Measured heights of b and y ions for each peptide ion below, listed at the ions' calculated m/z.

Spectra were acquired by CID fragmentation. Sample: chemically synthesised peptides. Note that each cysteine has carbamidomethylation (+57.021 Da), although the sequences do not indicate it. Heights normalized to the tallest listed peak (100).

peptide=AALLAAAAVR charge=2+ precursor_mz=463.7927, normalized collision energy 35
143.081 : 2 b2,
175.119 : 44 y1,
256.166 : 29 b3,
274.187 : 28 y2,
336.214 : 1 y7(2+),
345.224 : 37 y3,
369.250 : 53 b4,
392.756 : 35 y8(2+),
416.262 : 41 y4,
428.274 : 6 y9(2+),
440.287 : 53 b5,
487.299 : 71 y5,
511.324 : 35 b6,
558.336 : 100 y6,
582.361 : 32 b7,
653.398 : 30 b8,
671.420 : 33 y7,
752.466 : 50 b9,
784.504 : 11 y8

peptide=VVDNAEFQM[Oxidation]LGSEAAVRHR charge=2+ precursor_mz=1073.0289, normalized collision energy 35
468.279 : 1 y3,
621.822 : 1 y11(2+),
628.294 : 1 b6,
638.385 : 2 y5,
709.422 : 13 y6,
759.386 : 17 y13(2+),
823.907 : 2 y14(2+),
838.464 : 1 y7,
859.426 : 4 y15(2+),
903.421 : 6 b8,
916.447 : 100 y16(2+),
917.444 : 23 b17(2+),
925.496 : 4 y8,
973.961 : 4 y17(2+),
982.518 : 2 y9,
985.973 : 4 b18(2+),
1023.495 : 5 y18(2+),
1050.456 : 4 b9,
1095.602 : 4 y10,
1163.540 : 1 b10,
1833.880 : 1 b17,
1970.939 : 8 b18

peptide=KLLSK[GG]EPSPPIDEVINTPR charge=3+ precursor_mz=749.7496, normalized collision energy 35
272.172 : 3 y2,
355.270 : 3 b3,
373.219 : 3 y3,
442.302 : 2 b4,
455.771 : 2 b7(2+),
487.262 : 9 y4,
499.287 : 4 b8(2+),
547.814 : 6 b9(2+),
577.314 : 3 y10(2+),
596.340 : 2 b10(2+),
600.346 : 19 y5,
625.841 : 100 y11(2+),
652.882 : 14 b11(2+),
669.357 : 1 y12(2+),
684.440 : 9 b5,
699.415 : 9 y6,
710.396 : 7 b12(2+),
717.883 : 16 y13(2+),
774.917 : 5 b13(2+),
782.404 : 2 y14(2+),
813.483 : 10 b6,
824.451 : 17 b14(2+),
828.457 : 7 y7,
880.993 : 6 b15(2+),
903.473 : 2 y15(2+),
910.536 : 2 b7,
938.015 : 4 b16(2+),
943.484 : 16 y8,
946.989 : 5 y16(2+),
988.539 : 3 b17(2+),
997.568 : 39 b8,
1003.531 : 3 y17(2+),
1056.568 : 3 y9,
1060.073 : 4 y18(2+),
1153.621 : 10 y10,
1250.674 : 4 y11

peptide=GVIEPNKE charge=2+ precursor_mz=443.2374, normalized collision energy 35
148.060 : 10 y1,
157.097 : 10 b2,
244.129 : 3 y4(2+),
270.181 : 21 b3,
276.155 : 3 y2,
365.193 : 100 y6(2+),
369.711 : 8 b7(2+),
399.224 : 46 b4,
414.727 : 1 y7(2+),
487.251 : 79 y4,
610.320 : 2 b6,
616.294 : 43 y5,
729.378 : 41 y6,
738.414 : 24 b7

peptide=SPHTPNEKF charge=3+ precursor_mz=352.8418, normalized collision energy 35
166.086 : 19 y1,
185.092 : 3 b2,
212.116 : 10 y3(2+),
294.181 : 10 y2,
317.651 : 100 b6(2+),
322.151 : 10 b3,
368.187 : 10 y6(2+),
423.224 : 45 y3,
436.717 : 23 y7(2+),
446.220 : 16 b8(2+),
485.243 : 84 y8(2+),
537.267 : 13 y4,
634.320 : 10 y5,
763.337 : 3 b7